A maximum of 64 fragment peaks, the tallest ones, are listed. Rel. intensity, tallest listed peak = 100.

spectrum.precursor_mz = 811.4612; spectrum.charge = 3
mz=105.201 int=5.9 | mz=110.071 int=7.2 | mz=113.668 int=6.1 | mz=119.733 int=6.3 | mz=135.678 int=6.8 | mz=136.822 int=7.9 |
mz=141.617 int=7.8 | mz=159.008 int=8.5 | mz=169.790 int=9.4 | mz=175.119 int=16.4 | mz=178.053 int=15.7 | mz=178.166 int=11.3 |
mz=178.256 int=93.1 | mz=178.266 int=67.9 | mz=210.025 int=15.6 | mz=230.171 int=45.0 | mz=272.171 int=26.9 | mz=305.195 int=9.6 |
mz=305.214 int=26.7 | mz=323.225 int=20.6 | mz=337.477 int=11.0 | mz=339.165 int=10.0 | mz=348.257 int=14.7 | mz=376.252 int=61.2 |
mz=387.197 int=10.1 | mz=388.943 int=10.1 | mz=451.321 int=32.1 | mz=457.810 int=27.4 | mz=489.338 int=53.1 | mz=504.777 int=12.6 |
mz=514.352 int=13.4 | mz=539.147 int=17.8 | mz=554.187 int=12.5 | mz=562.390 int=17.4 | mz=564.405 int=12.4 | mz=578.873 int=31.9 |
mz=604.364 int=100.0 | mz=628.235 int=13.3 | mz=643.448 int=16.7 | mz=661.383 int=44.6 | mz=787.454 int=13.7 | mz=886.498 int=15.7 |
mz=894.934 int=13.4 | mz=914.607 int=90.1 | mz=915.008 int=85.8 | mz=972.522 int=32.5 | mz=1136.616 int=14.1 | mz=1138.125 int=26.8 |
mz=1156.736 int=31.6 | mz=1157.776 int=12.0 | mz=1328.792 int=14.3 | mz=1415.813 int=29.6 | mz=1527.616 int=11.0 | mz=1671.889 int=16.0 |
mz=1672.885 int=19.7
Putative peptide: [TMTpro]-AIN[Deamidated]GPTSASGDEIPK[TMTpro]LPR [confident]
Chemical formula: C94[13C]14H180N24[15N]4O34 | Calculated monoisotopic mass: 2431.3568 Da | Share of listed intensity explained: 55% | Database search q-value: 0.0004 | Taxon: Mus musculus | Residues the ladder does not order: P5-T6, S7-A8, G10-D11, P14-L16
Assignments:
| m/z | ion |
|---|---|
| 175.119 | y_1 |
| 272.171 | y_2 |
| 305.214 | whole tag |
| 348.257 | a_1 |
| 376.252 | b_1 |
| 457.810 | y_5 2+ |
| 489.338 | b_2 |
| 514.352 | y_6 2+ |
| 578.873 | y_7 2+ |
| 604.364 | b_3 |
| 643.448 | internal IPK[TMTpro] |
| 661.383 | b_4 |
| 787.454 | y_12 2+ |
| 886.498 | y_14 2+ |
| 914.607 | y_5 |
| 915.008 | y_15 2+ |
| 972.522 | y_16 2+ |
| 1156.736 | y_7 |
| 1328.792 | y_9 |
| 1415.813 | y_10 |

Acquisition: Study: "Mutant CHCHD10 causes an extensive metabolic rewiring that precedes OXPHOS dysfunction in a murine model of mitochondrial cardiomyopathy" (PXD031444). The sample material stems from Mus musculus. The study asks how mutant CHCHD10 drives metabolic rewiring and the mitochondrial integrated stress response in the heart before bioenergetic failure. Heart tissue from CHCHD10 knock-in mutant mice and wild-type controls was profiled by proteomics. The sample: material: heart. Digested with trypsin. Instrument and fragmentation method: Orbitrap Fusion Lumos, HCD.